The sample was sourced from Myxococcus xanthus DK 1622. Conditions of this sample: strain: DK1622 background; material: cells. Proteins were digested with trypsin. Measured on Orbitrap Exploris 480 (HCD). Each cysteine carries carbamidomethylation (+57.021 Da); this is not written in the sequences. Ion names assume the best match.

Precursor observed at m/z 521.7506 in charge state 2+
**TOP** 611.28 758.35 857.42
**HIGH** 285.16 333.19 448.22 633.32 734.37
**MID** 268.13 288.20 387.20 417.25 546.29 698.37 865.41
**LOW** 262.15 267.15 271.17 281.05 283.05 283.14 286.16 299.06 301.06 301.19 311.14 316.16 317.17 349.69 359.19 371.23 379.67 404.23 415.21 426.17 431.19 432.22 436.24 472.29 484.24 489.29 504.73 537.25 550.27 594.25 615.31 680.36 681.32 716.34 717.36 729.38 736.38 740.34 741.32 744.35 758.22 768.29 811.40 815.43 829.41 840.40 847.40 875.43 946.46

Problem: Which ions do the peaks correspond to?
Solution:
262.15 y2
267.15 b3-18
268.13 b3-17
283.14 internal-FY-28
285.16 b3
311.14 internal-FY
316.16 y3-17
333.19 y3
379.67 y6^2+
404.23 a4
426.17 internal-FYD
431.19 y4-17
432.22 b4
448.22 y4
484.24 y8-18^2+
594.25 y5-17
611.28 y5
740.34 y6-18
741.32 y6-17
758.35 y6
857.42 y7

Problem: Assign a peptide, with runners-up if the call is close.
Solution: GQVFYDASR
Probability: 99%

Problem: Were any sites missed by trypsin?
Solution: Zero missed sites.